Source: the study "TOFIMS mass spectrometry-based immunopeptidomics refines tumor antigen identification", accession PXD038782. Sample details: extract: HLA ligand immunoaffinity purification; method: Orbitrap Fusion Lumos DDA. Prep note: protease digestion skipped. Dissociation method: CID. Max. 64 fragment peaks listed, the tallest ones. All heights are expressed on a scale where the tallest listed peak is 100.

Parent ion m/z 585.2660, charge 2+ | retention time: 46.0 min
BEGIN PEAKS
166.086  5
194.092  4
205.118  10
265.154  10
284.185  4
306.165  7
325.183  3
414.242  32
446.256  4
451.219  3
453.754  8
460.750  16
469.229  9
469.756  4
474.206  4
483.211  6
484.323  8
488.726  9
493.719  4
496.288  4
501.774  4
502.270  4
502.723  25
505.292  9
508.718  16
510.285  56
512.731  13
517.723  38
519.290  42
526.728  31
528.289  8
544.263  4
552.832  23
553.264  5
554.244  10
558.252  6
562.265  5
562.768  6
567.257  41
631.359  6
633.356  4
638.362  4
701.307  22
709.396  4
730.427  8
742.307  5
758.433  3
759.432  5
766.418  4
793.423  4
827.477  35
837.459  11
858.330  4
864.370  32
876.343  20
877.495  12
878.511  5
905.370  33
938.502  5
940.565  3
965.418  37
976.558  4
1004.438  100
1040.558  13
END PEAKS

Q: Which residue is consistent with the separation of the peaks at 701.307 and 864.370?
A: Observed difference: 163.063. Matching residue: tyrosine (Y). Residue mass: 163.063.

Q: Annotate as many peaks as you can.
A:
  205.118 y2 +SV
  306.165 y3 +T
  469.229 y4 +Y
  554.244 b4
  701.307 b5 +F
  864.370 b6 +Y
  965.418 b7 +T
  483.211 b7^2+
  526.728 b8^2+ +S
  451.219 y4-18
  474.206 b7-18^2+
  517.723 b8-18^2+

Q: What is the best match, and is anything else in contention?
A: SM[+15.9949]RYFYTSV [95%]
Probable co-eluting peptide: APREALAQTVL [z=2] - b6 638.362, b7 709.396, b8 837.459, b9 938.502